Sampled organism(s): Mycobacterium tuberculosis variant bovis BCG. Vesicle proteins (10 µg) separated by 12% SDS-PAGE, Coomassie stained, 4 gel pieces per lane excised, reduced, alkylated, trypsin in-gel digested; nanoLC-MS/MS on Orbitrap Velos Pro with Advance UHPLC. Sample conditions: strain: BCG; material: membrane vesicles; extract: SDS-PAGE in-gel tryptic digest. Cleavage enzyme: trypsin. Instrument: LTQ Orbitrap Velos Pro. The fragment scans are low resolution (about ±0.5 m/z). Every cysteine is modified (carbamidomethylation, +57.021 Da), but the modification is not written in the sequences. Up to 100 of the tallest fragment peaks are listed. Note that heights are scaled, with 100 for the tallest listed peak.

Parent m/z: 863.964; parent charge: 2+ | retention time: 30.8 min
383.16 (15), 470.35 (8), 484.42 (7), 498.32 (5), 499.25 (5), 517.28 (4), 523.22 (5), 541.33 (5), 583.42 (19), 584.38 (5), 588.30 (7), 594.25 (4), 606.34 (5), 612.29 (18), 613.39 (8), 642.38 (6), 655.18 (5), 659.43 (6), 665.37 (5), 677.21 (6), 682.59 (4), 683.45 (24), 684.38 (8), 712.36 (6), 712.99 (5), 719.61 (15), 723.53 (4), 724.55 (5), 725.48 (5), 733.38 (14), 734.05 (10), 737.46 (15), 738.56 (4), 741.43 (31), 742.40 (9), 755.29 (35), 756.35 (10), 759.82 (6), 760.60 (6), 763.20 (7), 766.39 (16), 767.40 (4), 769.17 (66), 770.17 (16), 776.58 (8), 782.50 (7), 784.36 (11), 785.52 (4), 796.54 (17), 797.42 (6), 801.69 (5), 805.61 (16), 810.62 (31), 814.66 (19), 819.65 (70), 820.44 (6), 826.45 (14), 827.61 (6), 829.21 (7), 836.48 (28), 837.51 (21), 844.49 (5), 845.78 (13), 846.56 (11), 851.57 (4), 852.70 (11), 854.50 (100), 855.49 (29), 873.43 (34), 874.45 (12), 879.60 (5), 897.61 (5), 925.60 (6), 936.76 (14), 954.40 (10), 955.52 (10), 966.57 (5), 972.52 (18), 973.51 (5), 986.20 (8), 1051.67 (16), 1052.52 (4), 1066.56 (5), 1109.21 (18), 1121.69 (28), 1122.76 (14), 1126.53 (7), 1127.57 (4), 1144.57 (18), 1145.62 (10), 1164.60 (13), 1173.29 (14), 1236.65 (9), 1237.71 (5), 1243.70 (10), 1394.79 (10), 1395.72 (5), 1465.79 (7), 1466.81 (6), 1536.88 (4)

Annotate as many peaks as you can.
b8 854.50 | b17++ 819.65 | b16++ 769.17 | b7 755.29 | y10 873.43 | b17-H2O++ 810.62 | b8 isotope 855.49 | b8-H2O 836.48 | b11 1121.69 | b5 583.42 | y13 1144.57 | y11 972.52 | b7-H2O 737.46 | a8 826.45 | b11 isotope 1122.76 | b15++ 733.38 | y10 isotope 874.45 | b14 1394.79 | y14 1243.70 | y13 isotope 1145.62 | b7 isotope 756.35 | b12 1236.65 | b15 1465.79 | y13-H2O 1126.53 | y7-H2O 588.30 | b4 484.42 | b15 isotope 1466.81 | y11 isotope 973.51 | b12 isotope 1237.71 | b5 isotope 584.38 | b14 isotope 1395.72 | y7 606.34 | y13-H2O isotope 1127.57 | b16 1536.88

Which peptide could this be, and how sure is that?
#1 IKEIVGDVPGIDSAAATA - 99%

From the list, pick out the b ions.
b4, b5, b7, b8, b11, b12, b14, b15, b16 and b17.

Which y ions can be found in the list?
y7, y10, y11, y13 and y14.

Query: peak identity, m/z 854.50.
The peak at m/z 854.50 is assigned to b8, which represents the first 8 residues (IKEIVGDV), charge 1+.